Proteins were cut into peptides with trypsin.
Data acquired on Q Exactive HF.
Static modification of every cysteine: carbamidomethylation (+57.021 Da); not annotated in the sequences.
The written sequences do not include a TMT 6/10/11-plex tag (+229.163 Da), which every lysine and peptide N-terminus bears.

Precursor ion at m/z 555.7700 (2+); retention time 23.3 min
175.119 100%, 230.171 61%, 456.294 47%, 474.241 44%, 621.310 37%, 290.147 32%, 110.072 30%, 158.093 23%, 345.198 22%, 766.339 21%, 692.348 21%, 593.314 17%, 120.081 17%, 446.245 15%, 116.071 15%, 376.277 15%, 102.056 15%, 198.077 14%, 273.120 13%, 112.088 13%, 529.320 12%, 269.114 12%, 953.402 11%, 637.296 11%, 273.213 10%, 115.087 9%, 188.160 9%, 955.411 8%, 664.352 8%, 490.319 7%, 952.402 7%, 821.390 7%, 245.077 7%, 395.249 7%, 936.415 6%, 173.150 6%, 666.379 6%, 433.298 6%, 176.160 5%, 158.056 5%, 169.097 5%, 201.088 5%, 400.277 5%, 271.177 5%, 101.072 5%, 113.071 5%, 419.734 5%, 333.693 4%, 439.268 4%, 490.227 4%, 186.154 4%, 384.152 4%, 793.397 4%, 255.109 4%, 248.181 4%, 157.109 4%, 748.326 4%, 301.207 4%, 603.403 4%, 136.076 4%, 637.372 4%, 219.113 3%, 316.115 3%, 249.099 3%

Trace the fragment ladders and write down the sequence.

Precursor m/z = 555.7700, charge = 2+, neutral mass = 1109.525 Da.

The y series goes from the C-terminus, and its starting value is water plus a proton (19.018):
y1 175.119: +156.101 = R
y2 290.147: +115.028 = D
y4 490.227: +200.080 = a gap that fits A + E (order open)
y5 637.296: +147.069 = F
y6 766.339: +129.043 = E
Last y -> MH+ (whole peptide): 344.19 = D with the terminal +229.16

The b-ion series, read from the N-terminus, with a start of 1.007 (one proton):
b1 345.198: +344.191 = D with the terminal +229.16
b2 474.241: +129.043 = E
b3 621.310: +147.069 = F
b4 692.348: +71.038 = A
b5 821.390: +129.042 = E
b6 936.415: +115.025 = D
Remaining mass between the last b ion and MH+ - H2O: 156.11 = R

Calculated mass 1109.519 Da; matched peptide DEFAEDR.

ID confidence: confident
Annotation: 102.056 -> imm E; 112.088 -> imm R-NH3; 120.081 -> imm F; 157.109 -> y1-H2O; 158.093 -> y1-NH3; 175.119 -> y1; 201.088 -> internal-AE; 219.113 -> internal-FA; 230.171 -> cleaved tag; 245.077 -> internal-ED; 273.120 -> y2-NH3; 290.147 -> y2; 316.115 -> internal-AED; 345.198 -> b1; 446.245 -> a2; 474.241 -> b2; 490.227 -> y4; 593.314 -> a3; 621.310 -> b3; 637.296 -> y5; 664.352 -> a4; 692.348 -> b4; 748.326 -> y6-H2O; 766.339 -> y6; 793.397 -> a5; 821.390 -> b5; 936.415 -> b6